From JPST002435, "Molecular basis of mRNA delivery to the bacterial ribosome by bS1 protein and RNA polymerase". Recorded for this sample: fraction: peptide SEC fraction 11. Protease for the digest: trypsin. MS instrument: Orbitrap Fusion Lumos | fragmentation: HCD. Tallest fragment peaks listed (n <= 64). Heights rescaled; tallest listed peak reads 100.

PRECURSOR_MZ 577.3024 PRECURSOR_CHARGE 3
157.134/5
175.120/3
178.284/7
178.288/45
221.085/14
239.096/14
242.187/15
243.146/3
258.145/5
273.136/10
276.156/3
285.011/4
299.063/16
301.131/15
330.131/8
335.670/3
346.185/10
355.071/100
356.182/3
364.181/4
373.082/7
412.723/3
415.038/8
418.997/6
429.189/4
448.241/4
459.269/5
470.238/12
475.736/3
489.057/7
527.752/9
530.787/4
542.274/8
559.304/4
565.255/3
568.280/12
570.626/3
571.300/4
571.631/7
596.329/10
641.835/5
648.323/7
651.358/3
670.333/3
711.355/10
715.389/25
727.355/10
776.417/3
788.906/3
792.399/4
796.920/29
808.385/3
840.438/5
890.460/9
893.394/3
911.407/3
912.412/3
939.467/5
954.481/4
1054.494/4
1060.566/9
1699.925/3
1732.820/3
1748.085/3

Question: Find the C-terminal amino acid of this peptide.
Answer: K (lysine).

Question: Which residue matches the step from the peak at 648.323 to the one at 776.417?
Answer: Subtraction gives 128.094, which matches the residue mass of lysine (K) (128.095).

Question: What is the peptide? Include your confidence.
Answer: HYGALQGLNKAETAEK (prob. 99%)

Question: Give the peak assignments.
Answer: y2-H2O = 258.145; a2 = 273.136; y2 = 276.156; b2 = 301.131; b6^2+ = 335.670; b7^2+ = 364.181; b4 = 429.189; y4 = 448.241; y10^2+ = 530.787; b5 = 542.274; precursor-H2O^3+ = 571.300; precursor-NH3^3+ = 571.631; b12^2+ = 641.835; y6 = 648.323; y12^2+ = 651.358; b6 = 670.333; y14^2+ = 715.389; b7 = 727.355; y7 = 776.417; b15^2+ = 792.399; y15^2+ = 796.920; b8 = 840.438; y8 = 890.460; b9 = 954.481; y10 = 1060.566

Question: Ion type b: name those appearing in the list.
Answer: b2, b4, b5, b6, b7, b8, b9, b12 and b15.